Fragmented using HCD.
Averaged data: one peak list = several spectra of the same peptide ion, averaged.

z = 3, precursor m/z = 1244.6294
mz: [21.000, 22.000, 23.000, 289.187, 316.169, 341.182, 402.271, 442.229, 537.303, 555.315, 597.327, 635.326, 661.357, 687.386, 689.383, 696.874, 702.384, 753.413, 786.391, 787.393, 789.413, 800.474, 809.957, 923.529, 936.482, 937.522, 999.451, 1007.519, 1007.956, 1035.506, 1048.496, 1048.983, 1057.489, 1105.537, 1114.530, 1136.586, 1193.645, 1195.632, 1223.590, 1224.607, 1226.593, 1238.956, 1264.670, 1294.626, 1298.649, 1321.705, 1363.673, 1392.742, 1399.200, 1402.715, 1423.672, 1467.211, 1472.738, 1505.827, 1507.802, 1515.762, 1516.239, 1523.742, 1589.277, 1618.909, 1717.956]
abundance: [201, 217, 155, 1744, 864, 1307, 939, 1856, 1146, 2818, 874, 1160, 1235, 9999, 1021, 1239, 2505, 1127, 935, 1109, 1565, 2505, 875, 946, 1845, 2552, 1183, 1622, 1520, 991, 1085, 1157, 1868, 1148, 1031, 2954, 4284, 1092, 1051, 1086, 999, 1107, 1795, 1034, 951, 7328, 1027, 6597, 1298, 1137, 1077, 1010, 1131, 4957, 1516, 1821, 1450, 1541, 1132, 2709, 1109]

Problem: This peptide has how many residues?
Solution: Length: 37 residues.

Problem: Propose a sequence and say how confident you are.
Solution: TPDKLFSFAESAEENGYQVIIAGAGGAAHLPGMIAAK (99%)

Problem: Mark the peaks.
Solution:
y7: 687.386
y15: 1321.705
y16: 1392.742
y17: 1505.827
y13: 1193.645
b5: 555.315
y18: 1618.909
y9: 937.522
b6: 702.384
y8: 800.474
b19++: 1057.489
b4: 442.229
b8: 936.482
y31++: 1515.762
y3: 289.187
b9: 1007.519
b7: 789.413
b18++: 1007.956
y31++ M+1: 1516.239
int PDK: 341.182
y16++: 696.874
y15++: 661.357
b19-NH3++: 1048.983
b5-H2O: 537.303
y32++: 1589.277
y17++: 753.413
p-NH3+++: 1238.956
b11 M+1: 1224.607
b13: 1423.672
b11: 1223.590
b12: 1294.626
y20++: 923.529
y4: 402.271
y18++: 809.957
y13++: 597.327
int MIA: 316.169